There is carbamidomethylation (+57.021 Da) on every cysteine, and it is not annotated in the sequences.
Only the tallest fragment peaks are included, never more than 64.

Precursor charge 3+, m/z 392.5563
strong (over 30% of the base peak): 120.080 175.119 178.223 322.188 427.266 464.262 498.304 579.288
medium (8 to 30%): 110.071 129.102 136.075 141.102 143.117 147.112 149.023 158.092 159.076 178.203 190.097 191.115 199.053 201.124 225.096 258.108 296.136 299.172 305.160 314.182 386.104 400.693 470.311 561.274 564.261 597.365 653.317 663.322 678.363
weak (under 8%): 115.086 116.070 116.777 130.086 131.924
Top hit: K(+114.04)ALAVDAAFR
ID confidence: 99%
Molecular formula: C52H86N16O15
Protein match: SAC3 domain-containing protein 1 (SAC3D1, A6NKF1)
Protein positions: 261-270
Ion assignments: imm(F) (120.080) | y(1)-NH3 (158.092) | y(1) (175.119) | int(DAA) (258.108) | y(2)-NH3 (305.160) | b(2) (314.182) | y(2) (322.188) | b(3) (427.266) | y(4) (464.262) | a(4) (470.311) | b(4) (498.304) | y(5)-H2O (561.274) | y(5) (579.288) | b(5) (597.365) | y(6) (678.363)

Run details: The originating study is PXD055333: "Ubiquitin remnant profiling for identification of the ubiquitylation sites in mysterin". Species sampled: Homo sapiens. Digestion of the proteins employed trypsin. The fragmentation method was HCD, and the measurements were made on Orbitrap Fusion Lumos.